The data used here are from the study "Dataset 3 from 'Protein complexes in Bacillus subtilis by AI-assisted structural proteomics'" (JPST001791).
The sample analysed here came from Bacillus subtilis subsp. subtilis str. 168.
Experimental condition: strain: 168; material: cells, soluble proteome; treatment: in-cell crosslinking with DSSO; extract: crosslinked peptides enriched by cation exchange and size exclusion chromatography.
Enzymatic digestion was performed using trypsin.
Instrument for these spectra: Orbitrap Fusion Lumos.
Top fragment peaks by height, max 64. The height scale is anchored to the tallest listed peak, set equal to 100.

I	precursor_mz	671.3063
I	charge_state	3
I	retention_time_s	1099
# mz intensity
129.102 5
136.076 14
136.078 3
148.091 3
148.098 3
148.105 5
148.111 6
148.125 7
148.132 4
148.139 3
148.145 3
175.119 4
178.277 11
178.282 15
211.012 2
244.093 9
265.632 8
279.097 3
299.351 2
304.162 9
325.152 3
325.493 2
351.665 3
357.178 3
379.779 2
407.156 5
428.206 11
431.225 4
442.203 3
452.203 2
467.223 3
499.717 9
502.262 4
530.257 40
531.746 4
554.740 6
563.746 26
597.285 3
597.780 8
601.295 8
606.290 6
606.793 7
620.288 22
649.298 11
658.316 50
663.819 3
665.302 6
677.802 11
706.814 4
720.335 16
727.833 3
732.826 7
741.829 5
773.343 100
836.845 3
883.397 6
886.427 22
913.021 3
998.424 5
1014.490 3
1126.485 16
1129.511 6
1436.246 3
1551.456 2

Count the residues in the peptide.
Its length is 19 residues.

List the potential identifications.
SGKGTAM(+15.99)AYDQIDGAPEER [99%]

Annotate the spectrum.
773.343 = y7 | 658.316 = y6 | 530.257 = y4 | 563.746 = b11 2+ | 620.288 = b12 2+ | 886.427 = y8 | 1126.485 = b11 | 720.335 = b8 | 136.076 = imm Y | 649.298 = b7 | 677.802 = b13 2+ | 304.162 = y2 | 499.717 = b10 2+ | 244.093 = internal DQ | 265.632 = y4 2+ | 601.295 = y5 | 732.826 = b15-H2O 2+ | 883.397 = b9 | 665.302 = parent-H2O 3+ | 1129.511 = y10 | 554.740 = b11-H2O 2+ | 741.829 = b15 2+ | 998.424 = b10 | 407.156 = internal YDQ | 431.225 = b5 | 502.262 = b6 | 175.119 = y1 | 442.203 = b9 2+ | 357.178 = internal DQI | 1014.490 = y9 | 325.152 = b7 2+ | 279.097 = internal YD | 351.665 = b8-H2O 2+

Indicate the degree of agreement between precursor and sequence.
The calculated m/z comes out at 671.3057, for an error of +0.9 ppm.

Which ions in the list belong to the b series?
b5, b6, b7, b8, b9, b10, b11, b12, b13 and b15.